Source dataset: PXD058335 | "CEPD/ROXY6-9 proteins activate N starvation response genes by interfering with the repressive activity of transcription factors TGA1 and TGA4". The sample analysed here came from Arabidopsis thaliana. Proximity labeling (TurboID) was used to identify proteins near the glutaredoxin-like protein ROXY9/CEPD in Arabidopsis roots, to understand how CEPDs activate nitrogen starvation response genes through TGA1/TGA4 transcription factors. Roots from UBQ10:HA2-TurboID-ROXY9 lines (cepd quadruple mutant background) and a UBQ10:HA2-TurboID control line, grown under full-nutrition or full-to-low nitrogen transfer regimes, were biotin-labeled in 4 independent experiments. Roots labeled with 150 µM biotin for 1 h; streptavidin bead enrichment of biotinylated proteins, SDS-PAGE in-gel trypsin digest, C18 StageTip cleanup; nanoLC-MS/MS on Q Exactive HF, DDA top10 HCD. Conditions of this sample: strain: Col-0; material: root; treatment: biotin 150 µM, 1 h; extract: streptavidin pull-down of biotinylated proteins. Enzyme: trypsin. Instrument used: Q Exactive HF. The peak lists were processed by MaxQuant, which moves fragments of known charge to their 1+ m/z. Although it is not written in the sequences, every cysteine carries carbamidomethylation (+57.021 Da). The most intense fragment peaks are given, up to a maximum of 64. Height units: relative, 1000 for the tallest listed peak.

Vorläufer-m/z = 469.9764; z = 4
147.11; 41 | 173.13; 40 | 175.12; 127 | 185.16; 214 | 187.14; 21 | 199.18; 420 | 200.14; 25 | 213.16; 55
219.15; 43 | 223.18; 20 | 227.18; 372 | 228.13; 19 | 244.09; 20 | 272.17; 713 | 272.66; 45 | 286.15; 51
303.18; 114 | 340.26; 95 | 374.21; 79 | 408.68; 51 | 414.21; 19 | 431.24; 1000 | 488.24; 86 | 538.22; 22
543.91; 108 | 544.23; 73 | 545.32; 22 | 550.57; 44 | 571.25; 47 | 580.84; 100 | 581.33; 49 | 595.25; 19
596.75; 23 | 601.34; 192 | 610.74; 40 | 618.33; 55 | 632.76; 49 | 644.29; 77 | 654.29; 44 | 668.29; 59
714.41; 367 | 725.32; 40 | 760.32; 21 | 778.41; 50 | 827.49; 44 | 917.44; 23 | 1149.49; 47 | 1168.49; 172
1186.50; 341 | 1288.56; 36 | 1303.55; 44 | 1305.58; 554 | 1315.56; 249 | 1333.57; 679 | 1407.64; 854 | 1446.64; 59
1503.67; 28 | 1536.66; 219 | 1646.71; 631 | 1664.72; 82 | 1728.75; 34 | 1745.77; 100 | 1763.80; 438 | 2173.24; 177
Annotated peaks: y1 at 175.12; a2 at 185.16; int. VQ-CO at 200.14; b2 at 213.16; int. VQ at 228.13; y5^2 at 272.66; y2-NH3 at 286.15; y2 at 303.18; y3 at 374.21; y4-NH3 at 414.21; y4 at 431.24; y11^2 at 632.76; y13^2 at 725.32; y14-NH3^2 at 760.32; y7 at 778.41; y10 at 1149.49; b11-H2O at 1168.49; b11 at 1186.50; a12 at 1305.58; b12-H2O at 1315.56; b12 at 1333.57; b13 at 1446.64; b14 at 1503.67; y14 at 1536.66; y15-H2O at 1646.71; y15 at 1664.72; y16-H2O at 1745.77; y16 at 1763.80
Interpretation: IVQSGKDFADSFLGAQR, carrying a calcium ion in place of two protons (+37.947 Da) at an undetermined site
Conf.: good, 90%
Observed mass: 1875.876 Da